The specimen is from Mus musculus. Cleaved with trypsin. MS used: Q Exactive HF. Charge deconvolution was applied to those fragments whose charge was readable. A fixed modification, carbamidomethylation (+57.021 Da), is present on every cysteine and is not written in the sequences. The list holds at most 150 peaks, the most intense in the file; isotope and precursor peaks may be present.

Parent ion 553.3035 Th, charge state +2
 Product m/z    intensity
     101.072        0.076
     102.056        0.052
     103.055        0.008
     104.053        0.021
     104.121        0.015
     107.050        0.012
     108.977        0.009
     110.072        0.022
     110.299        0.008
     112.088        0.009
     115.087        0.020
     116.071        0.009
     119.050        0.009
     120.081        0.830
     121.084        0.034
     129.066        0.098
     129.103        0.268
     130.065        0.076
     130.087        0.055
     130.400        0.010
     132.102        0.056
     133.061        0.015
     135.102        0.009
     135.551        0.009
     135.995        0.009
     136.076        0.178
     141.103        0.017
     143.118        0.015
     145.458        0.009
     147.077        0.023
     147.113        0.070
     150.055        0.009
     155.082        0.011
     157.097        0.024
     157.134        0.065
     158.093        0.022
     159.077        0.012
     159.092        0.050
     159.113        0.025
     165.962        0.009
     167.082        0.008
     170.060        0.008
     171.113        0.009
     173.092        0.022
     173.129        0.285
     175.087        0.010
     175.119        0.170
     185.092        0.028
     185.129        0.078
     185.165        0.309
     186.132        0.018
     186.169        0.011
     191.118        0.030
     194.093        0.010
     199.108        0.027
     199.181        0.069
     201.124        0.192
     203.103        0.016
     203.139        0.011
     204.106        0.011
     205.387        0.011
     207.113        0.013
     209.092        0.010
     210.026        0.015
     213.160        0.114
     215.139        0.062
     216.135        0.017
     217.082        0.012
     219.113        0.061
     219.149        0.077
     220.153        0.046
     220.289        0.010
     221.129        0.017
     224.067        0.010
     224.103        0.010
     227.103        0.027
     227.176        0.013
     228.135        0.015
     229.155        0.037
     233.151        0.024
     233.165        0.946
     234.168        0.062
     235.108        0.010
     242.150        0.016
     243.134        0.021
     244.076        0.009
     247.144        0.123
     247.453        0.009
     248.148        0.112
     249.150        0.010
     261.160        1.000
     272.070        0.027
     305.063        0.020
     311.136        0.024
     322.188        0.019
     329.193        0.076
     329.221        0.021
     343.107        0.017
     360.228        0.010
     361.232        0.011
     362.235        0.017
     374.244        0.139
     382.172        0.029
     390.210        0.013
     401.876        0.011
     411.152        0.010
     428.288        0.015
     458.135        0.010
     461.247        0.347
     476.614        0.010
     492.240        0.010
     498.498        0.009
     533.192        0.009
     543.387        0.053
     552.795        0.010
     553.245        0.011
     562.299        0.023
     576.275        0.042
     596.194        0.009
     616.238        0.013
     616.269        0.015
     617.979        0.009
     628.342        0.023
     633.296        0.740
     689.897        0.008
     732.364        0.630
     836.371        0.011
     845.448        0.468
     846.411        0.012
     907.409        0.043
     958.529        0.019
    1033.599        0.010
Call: FLIVGDAQSR
Estimated probability: 99%
Chemical formula: C49H80N14O15 | Monoisotopic mass: 1104.5928 Da | Precursor error: -0.3 ppm | Bond coverage: 8 of 9 | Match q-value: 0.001 | Protein: Luc7-like protein 3 (Luc7l3, Q5SUF2) | Observed mass: 1104.592 Da
Marked peaks:
  261.16 b2
  233.17 a2
  120.08 imm F
  633.30 y6
  732.36 y7
  845.45 y8
  461.25 y4
  185.17 internal-IV-CO
  129.10 internal-VG-CO
  175.12 y1
  374.24 b3
  213.16 internal-IV
  101.07 imm Q
  199.18 internal-LI-CO
  234.17 a2 isotope
  576.28 y5
  121.08 imm F isotope
  157.10 internal-VG
  158.09 y1-NH3
  958.53 y9
  616.27 y6-NH3
  390.21 y3
  227.18 internal-LI
  186.17 internal-IV-CO isotope
  112.09 imm R-NH3